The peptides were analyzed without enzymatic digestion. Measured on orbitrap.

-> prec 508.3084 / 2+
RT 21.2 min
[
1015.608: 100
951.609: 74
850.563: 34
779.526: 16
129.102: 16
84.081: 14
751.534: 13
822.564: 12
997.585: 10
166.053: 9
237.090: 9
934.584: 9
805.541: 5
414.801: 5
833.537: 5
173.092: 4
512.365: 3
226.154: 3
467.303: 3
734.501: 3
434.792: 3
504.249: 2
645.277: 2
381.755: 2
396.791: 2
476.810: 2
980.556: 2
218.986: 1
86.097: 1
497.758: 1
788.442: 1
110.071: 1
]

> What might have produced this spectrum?
KVRKPGIAM[+15.9949]
Confidence: almost certain

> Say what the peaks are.
1015.608 (prec) | 850.563 (b8) | 779.526 (b7) | 84.081 (imm(K-NH3)) | 751.534 (a7) | 822.564 (a8) | 166.053 (y1) | 237.090 (y2) | 833.537 (b8-NH3) | 173.092 (y2-CH4SO) | 512.365 (b4) | 504.249 (y5) | 381.755 (b7-NH3^2) | 86.097 (imm(L/I)) | 788.442 (y7)

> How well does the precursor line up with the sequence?
Error in ppm: +1.4 (calculated m/z 508.3077).